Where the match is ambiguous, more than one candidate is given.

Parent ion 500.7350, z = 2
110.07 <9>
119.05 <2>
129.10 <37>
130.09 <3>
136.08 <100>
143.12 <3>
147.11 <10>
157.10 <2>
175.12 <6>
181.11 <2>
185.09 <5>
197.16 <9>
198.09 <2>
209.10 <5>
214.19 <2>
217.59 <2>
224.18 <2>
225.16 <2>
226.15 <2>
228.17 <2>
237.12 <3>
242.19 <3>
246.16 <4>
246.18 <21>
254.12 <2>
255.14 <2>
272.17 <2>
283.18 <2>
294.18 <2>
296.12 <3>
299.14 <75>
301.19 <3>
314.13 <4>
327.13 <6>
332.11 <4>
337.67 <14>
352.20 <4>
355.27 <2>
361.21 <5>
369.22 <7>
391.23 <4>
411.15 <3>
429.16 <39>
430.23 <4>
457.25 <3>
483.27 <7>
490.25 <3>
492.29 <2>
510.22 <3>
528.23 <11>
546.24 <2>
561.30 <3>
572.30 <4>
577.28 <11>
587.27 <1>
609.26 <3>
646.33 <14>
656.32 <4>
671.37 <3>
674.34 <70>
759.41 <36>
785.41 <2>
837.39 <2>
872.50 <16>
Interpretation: YYPSEDVK
Confidence: very strong, 99%
Mods: none
Precursor error: +0.5 ppm
Intensity explained: 69%
Source protein: Histone acetyltransferase SAGA, TRRAP/TRA1 component, PI-3 kinase superfamily (A0A0F7SLU9)
Neutral mass: 999.455 Da
Fragment assignments: 129.10: y1-H2O+ | 130.09: y1-NH3+ | 136.08: immonium Y | 147.11: y1+ | 157.10: PS-CO internal | 185.09: PS internal | 228.17: y2-H2O+ | 246.18: y2+ | 296.12: PSE-H2O internal | 299.14: a2+ | 314.13: PSE internal | 327.13: b2+ | 332.11: SED internal | 337.67: y6++ | 361.21: y3+ | 429.16: PSED internal | 490.25: y4+ | 528.23: PSEDV internal | 577.28: y5+ | 656.32: y6-H2O+ | 674.34: y6+ | 837.39: y7+
Apparently also in the isolation window: KILYNPPR [z=2] - 175.12: y1+ | 242.19: b2+ | 272.17: y2+ | 355.27: b3+ | 369.22: y3+ | 483.27: y4+ | 646.33: y5+ | 759.41: y6+ | 872.50: y7+

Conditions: The specimen is from Phaffia rhodozyma. Peptides were generated by digestion with trypsin. The mass spectrometer used was Q Exactive HF-X, with HCD as the fragmentation method.